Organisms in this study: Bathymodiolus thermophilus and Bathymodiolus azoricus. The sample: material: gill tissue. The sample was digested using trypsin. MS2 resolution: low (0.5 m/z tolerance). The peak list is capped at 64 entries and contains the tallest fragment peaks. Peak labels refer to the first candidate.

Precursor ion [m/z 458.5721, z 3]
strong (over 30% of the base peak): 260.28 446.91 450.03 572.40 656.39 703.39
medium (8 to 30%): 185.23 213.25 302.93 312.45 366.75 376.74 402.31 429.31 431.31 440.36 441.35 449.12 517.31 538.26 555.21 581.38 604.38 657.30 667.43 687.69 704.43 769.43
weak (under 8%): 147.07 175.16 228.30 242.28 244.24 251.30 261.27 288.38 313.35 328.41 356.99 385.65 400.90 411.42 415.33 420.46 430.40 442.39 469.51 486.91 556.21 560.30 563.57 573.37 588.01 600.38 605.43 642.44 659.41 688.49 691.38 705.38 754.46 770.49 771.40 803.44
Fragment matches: {"y1": 175.16, "a2": 185.23, "b2": 213.25, "y5++": 302.93, "y6++": 366.75, "b7-H2O++": 376.74, "y3": 402.31, "b8++": 429.31, "b4": 440.36, "b9++": 486.91, "y4": 517.31, "b5-NH3": 538.26, "y10-H2O++": 572.40, "y10++": 581.38, "b11++": 600.38, "y5": 604.38, "y5 iso1": 605.43, "b6": 642.44}
Candidate sequences:
1. IVVQDSQSDQVR, confident, 99%
PTMs: none; Molecular formula: C56H96N18O22; Bonds covered: 7 of 11; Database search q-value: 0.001; Observed mass: 1372.694 Da; Stretches of unproven order: I1-V2, V3-Q4, D5-S6, Q10-V11